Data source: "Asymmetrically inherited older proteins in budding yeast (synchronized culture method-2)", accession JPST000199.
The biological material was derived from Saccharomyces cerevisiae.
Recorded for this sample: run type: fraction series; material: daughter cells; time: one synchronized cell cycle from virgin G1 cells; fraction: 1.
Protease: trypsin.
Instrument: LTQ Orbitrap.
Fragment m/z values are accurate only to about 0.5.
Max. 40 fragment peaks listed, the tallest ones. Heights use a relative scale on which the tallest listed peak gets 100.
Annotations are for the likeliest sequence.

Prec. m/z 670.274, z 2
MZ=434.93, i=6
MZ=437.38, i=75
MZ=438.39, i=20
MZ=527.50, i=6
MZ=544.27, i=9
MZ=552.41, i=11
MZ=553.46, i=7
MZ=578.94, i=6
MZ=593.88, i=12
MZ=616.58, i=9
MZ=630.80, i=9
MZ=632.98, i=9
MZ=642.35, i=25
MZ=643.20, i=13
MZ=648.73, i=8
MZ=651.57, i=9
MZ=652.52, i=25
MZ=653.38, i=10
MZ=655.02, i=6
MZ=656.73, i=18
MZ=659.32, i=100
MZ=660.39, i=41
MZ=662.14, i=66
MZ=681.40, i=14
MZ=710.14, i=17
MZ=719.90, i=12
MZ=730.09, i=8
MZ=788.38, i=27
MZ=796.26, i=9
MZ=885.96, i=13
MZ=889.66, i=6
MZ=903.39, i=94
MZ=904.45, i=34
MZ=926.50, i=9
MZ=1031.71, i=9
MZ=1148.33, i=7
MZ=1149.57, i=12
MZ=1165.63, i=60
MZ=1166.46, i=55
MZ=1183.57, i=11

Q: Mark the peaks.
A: {"437.38": "y3", "552.41": "y4", "681.40": "y5", "796.26": "y6", "1183.57": "y9", "544.27": "b4", "659.32": "b5", "788.38": "b6", "903.39": "b7", "1165.63": "b9", "527.50": "b4-NH3", "642.35": "b5-NH3", "1148.33": "b9-NH3", "438.39": "y3 isotope", "643.20": "b5-NH3 isotope", "660.39": "b5 isotope", "904.45": "b7 isotope", "1166.46": "b9 isotope"}

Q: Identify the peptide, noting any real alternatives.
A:
1. REEEDEDFDR	high, 99%

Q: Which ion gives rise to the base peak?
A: m/z 659.32 corresponds to b5, i.e. the first 5 residues (REEED), charge 1+.

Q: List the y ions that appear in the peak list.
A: y3, y4, y5, y6 and y9.

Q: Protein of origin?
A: Protein SPA2 (SPA2, P23201), residues 1134 to 1143.

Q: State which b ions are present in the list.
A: b4, b5, b6, b7 and b9.